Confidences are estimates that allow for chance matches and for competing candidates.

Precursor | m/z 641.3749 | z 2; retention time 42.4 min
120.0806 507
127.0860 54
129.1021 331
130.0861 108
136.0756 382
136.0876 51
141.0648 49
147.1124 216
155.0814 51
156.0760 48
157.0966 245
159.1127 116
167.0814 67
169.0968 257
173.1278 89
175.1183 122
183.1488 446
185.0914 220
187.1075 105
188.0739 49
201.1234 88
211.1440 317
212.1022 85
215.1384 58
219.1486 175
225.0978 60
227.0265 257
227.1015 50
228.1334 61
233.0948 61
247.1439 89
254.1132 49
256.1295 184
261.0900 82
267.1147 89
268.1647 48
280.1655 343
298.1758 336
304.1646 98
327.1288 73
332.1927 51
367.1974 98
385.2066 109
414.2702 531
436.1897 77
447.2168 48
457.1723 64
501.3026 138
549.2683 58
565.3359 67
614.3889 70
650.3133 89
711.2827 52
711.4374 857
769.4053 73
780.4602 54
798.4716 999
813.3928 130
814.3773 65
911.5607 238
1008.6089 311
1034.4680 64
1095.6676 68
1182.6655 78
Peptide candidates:
#1 VSSPLSPLSPGIK: near certain, 99%
Modifications: none | Theoretical neutral mass: 1280.7340 Da | Precursor error: +1.0 ppm | From protein: CTTNBP2 N-terminal-like protein (CTTNBP2NL, Q9P2B4) | Location: 555-567 | Measured neutral mass: 1280.735 Da | Residues the ladder does not order: P10-I12
Ions assigned: y1 +K 147.11 | y4 +PGI 414.27 | y5 +S 501.30 | y6 +L 614.39 | y7 +P 711.44 | y8 +S 798.47 | y9 +L 911.56 | y10 +P 1008.61 | y12 +SS 1182.67 | b2 +VS 187.11 | y1-H2O 129.10 | y1-NH3 130.09 | y8-H2O 780.46 | b2-H2O 169.10 | b3-H2O 256.13 | a2 159.11 | internal PG-CO 127.09 | internal PG 155.08 | internal SP-CO 157.10 | internal SP-H2O 167.08 | internal LS-CO 173.13 | internal PL-CO 183.15 | internal SP 185.09 | internal LS 201.12 | internal PL 211.14 | internal PGI 268.16 | internal SPL-H2O 280.17 | internal SPL 298.18 | internal SSPL 385.21 | internal PLSPGI 565.34

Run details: Species of origin: Homo sapiens. Sample details: strain: HepG2-NTCP-K7; material: cell extract; time: 5 min; extract: streptavidin bead pull-down, urea elution. Protease for the digest: trypsin. The instrument in this experiment was Orbitrap Exploris 480; ions were fragmented by HCD.